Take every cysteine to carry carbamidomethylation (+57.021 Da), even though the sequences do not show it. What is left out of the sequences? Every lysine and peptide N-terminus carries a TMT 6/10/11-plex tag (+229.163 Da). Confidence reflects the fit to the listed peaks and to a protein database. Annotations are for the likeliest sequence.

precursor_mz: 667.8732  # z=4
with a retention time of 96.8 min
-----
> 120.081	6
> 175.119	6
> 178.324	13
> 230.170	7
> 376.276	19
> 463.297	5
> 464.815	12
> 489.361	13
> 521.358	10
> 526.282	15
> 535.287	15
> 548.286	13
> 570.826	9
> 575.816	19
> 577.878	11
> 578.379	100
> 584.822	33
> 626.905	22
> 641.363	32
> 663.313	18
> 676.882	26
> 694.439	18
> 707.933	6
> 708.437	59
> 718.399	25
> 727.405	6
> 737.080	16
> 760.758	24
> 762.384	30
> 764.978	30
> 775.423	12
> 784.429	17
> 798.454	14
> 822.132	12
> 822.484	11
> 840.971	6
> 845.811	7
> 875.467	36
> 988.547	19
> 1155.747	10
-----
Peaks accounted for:
175.119 → y1
548.286 → y4
663.313 → y5
762.384 → y6
875.467 → y7
988.547 → y8
535.287 → b7²⁺
584.822 → b8²⁺
641.363 → b9²⁺
676.882 → b10²⁺
727.405 → b11²⁺
784.429 → b12²⁺
840.971 → b13²⁺
526.282 → b7-H2O²⁺
575.816 → b8-H2O²⁺
718.399 → b11-H2O²⁺
775.423 → b12-H2O²⁺
230.170 → whole tag
Leading candidate: QLLHSCTVIATNILLVDEIMR (99%)
Modifications: only the fixed ones
Theoretical neutral mass: 2667.4655 Da
Bonds covered: 12 of 20
Observed mass: 2667.464 Da
Order not fixed by the main ion series: Q1-T7, E18-M20

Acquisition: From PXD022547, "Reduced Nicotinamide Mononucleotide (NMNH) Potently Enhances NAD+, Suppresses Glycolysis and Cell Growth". Species sampled: Homo sapiens. Experimental condition: material: cultured cells. The protease used was trypsin. Instrument = Orbitrap Fusion Lumos; fragmentation = HCD.